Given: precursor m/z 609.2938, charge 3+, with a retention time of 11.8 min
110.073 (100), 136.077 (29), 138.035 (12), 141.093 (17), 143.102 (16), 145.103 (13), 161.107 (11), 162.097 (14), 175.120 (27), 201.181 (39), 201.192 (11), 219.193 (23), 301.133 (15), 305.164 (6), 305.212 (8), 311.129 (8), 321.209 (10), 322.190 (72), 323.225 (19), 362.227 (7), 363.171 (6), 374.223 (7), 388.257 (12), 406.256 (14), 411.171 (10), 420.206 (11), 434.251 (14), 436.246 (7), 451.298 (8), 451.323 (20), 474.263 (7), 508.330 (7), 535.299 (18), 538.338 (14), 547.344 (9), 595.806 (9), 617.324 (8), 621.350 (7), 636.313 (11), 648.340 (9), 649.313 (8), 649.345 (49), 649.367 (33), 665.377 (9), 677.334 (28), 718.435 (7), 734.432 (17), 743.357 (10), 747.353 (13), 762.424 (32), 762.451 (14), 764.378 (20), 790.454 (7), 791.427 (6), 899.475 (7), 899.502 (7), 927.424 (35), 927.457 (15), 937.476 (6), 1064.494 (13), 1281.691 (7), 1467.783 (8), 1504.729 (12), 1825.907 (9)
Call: (itraq8)-TENLHYQAQDFR, probability 99%
Mods: an iTRAQ 8-plex tag on the N-terminus | Chemical formula: C73[13C]7H120N23[15N]O25 | Theoretical neutral mass: 1824.9062 Da | Mass error: -25.5 ppm | Bond coverage: 9 of 11 | Species: Arachis hypogaea | Measured neutral mass: 1824.860 Da
Fragment ions:
110.073 100 immonium H
136.077 29 immonium Y
138.035 12 ?
141.093 17 ?
143.102 16 ?
145.103 13 ?
161.107 11 ?
162.097 14 ?
175.120 27 y1
201.181 39 ?
201.192 11 ?
219.193 23 ?
301.133 15 ?
305.164 6 y2-NH3
305.212 8 whole tag
311.129 8 ?
321.209 10 ?
322.190 72 y2
323.225 19 ?
362.227 7 ?
363.171 6 ?
374.223 7 ?
388.257 12 ?
406.256 14 b1
411.171 10 ?
420.206 11 ?
434.251 14 ?
436.246 7 ?
451.298 8 ?
451.323 20 ?
474.263 7 ?
508.330 7 ?
535.299 18 b2
538.338 14 ?
547.344 9 ?
595.806 9 b7 2+
617.324 8 ?
621.350 7 a3
636.313 11 y5
648.340 9 ?
649.313 8 ?
649.345 49 b3
649.367 33 ?
665.377 9 ?
677.334 28 ?
718.435 7 ?
734.432 17 a4
743.357 10 ?
747.353 13 y6-NH3
762.424 32 b4
762.451 14 ?
764.378 20 y6
790.454 7 ?
791.427 6 ?
899.475 7 ?
899.502 7 b5
927.424 35 y7
927.457 15 ?
937.476 6 ?
1064.494 13 y8
1281.691 7 ?
1467.783 8 ?
1504.729 12 b10
1825.907 9 p

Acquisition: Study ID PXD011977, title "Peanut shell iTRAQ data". Organism(s): Arachis hypogaea. Experimental condition: run type: fraction series; material: shell; extract: high-pH reversed-phase peptide fraction; itraq channels: mixed treatment conditions. Proteins were cut into peptides with trypsin. For these measurements the instrument was TripleTOF 5600.